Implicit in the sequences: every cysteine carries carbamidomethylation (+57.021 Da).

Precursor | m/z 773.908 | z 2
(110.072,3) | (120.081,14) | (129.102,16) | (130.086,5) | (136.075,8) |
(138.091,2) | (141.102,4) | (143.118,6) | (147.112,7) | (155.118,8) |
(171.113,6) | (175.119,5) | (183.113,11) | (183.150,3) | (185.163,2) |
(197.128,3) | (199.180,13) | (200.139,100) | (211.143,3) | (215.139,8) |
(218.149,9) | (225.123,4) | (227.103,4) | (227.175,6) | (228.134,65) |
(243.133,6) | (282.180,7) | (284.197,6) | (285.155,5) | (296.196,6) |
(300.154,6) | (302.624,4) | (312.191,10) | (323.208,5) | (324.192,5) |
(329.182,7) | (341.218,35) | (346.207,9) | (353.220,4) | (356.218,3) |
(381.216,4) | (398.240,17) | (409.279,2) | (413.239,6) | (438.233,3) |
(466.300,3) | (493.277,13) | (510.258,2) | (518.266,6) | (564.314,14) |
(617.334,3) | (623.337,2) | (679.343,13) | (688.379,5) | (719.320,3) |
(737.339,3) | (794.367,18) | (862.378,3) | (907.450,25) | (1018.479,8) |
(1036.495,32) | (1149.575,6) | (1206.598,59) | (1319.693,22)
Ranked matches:
- NLLGLEIDDAFQAK | 99%
Intensity explained: 82%
Bonds covered: 12 of 13
Protein match: 2-carboxy-D-arabinitol-1-phosphatase (BRADI_4g39570v3, I1ITE0)
Stretches of unproven order: N1-L2
Matched peaks: Imm-F = 120.081 | y1-18 = 129.102 | y1-17 = 130.086 | int. LG-28 = 143.118 | y1 = 147.112 | int. LG = 171.113 | int. LL-28 = 199.180 | a2 = 200.139 | int. LE-28 = 215.139 | y2 = 218.149 | int. LE-18 = 225.123 | int. LL = 227.175 | b2 = 228.134 | int. LE = 243.133 | int. LLG = 284.197 | int. GLE = 300.154 | b3-18 = 323.208 | b3-17 = 324.192 | y3-17 = 329.182 | b3 = 341.218 | y3 = 346.207 | int. LEI = 356.218 | b4-17 = 381.216 | b4 = 398.240 | int. LGLE = 413.239 | y4 = 493.277 | y5 = 564.314 | b6-17 = 623.337 | y6 = 679.343 | y7 = 794.367 | y8 = 907.450 | y9-18 = 1018.479 | y9 = 1036.495 | y10 = 1149.575 | y11 = 1206.598 | y12 = 1319.693

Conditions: Organism: Brachypodium distachyon. Recorded for this sample: material: leaf; health: healthy; extract: co-immunoprecipitation eluate, in-gel trypsin digest. Cleaved with trypsin. Spectra from Q Exactive HF. Processing: isotope clusters collapsed and converted to charge 1; other peaks left as measured.